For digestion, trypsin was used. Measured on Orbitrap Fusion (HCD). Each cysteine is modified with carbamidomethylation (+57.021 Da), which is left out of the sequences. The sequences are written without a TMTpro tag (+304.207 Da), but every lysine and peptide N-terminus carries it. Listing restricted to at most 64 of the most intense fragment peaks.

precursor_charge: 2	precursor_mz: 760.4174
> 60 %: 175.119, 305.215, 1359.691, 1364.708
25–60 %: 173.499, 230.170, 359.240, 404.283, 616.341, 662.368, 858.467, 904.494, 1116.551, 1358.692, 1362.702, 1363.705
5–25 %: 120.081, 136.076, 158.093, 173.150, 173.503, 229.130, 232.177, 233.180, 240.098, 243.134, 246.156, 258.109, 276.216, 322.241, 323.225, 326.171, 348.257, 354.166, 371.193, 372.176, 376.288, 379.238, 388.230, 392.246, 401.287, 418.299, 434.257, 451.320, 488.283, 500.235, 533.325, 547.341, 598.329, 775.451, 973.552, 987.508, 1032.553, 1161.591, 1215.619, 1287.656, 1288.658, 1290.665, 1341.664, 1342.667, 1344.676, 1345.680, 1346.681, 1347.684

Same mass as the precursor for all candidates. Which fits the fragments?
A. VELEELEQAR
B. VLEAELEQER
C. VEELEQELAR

Answer: C
Ion matches (b and y): 9 for A, 3 for B and 15 for C.

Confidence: 99%
Peak assignments: 158.093 [y1-NH3]; 175.119 [y1]; 229.130 [y2-NH3]; 246.156 [y2]; 305.215 [whole tag]; 354.166 [internal-EEL-H2O]; 359.240 [y3]; 371.193 [internal-LEQ]; 372.176 [internal-EEL]; 376.288 [a1]; 404.283 [b1]; 488.283 [y4]; 500.235 [internal-ELEQ]; 533.325 [b2]; 598.329 [y5-H2O]; 616.341 [y5]; 662.368 [b3]; 775.451 [b4]; 858.467 [y7]; 904.494 [b5]; 987.508 [y8]; 1032.553 [b6]; 1116.551 [y9]; 1161.591 [b7]